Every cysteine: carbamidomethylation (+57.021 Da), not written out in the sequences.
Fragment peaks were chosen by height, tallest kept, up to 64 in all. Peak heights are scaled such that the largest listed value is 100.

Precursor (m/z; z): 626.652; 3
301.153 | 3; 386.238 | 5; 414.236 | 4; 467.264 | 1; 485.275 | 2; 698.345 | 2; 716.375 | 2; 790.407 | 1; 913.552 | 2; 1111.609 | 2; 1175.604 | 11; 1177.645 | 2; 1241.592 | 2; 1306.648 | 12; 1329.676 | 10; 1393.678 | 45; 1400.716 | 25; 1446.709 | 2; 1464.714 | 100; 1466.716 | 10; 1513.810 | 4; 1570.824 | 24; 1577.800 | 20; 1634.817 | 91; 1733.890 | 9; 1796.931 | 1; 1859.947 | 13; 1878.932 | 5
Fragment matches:
716.38 → y6
1175.60 → y10
1306.65 → y11
1393.68 → y12
1464.71 → y13
1577.80 → y14
1634.82 → y15
1733.89 → y16
301.15 → b4
414.24 → b5
485.28 → b6
1111.61 → y10-CH4SO
1329.68 → y12-CH4SO
1400.72 → y13-CH4SO
1446.71 → y13-H2O
1513.81 → y14-CH4SO
1570.82 → y15-CH4SO
467.26 → b6-H2O
386.24 → a5
Possible sequences: {"SGVGIASMGVM[Oxidation]RPELAMR": "probable, 85%"}
PTMs: oxidation on M11; Molecular formula: C77H136N24O24S3; Measured neutral mass: 1876.934 Da

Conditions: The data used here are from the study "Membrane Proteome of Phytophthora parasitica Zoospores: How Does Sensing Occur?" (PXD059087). Material from Phytophthora nicotianae was analysed. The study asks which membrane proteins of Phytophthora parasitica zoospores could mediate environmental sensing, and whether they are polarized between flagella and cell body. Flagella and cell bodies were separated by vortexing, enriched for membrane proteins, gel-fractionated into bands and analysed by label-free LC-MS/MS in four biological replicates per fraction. Sample details: material: zoospore flagella membrane fraction; time: zoospore stage; medium: V8 liquid medium, then 2% water agar for 7 days, zoospores released in water; extract: membrane-enriched (Mem-PER), SDS-PAGE gel band in-gel tryptic digest. Proteolysis: trypsin. The instrument used was timsTOF Pro.